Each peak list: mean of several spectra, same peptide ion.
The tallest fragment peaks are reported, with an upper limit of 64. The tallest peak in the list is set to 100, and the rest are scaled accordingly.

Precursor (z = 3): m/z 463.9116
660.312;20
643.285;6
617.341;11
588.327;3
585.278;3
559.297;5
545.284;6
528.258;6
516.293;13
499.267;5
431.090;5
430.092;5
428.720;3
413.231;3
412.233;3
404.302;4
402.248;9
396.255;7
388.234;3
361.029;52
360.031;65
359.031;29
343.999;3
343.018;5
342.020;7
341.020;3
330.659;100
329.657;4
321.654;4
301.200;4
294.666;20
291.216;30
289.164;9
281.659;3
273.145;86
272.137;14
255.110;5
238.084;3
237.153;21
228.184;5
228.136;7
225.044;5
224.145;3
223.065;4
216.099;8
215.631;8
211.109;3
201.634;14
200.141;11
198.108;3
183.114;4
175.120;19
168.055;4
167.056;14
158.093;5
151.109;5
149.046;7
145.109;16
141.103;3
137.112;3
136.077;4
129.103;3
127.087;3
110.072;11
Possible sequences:
1) [iTRAQ4plex]-REDDITNINR (99%)
Mods: an iTRAQ 4-plex tag on the N-terminus
Theoretical neutral mass: 1388.7130 Da
Matched intensity: 50%
Backbone bonds with an ion: 9 of 9
Residues the ladder does not order: none
Interpreted peaks:
- whole tag, 145.109
- b1++, 151.109
- y1-NH3+, 158.093
- y1+, 175.120
- internal NI-CO, 200.141
- b2++, 215.631
- internal TN, 216.099
- internal NI, 228.136
- y2-NH3+, 272.137
- b3++, 273.145
- y2+, 289.164
- b4-H2O++, 321.654
- b4++, 330.659
- y3+, 402.248
- b2-NH3+, 413.231
- b6-H2O++, 428.720
- y4-NH3+, 499.267
- y4+, 516.293
- b3-NH3+, 528.258
- b3+, 545.284
- y5+, 617.341
- b4-NH3+, 643.285
- b4+, 660.312

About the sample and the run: Organism: Plasmodium falciparum. Fragmentation used: HCD.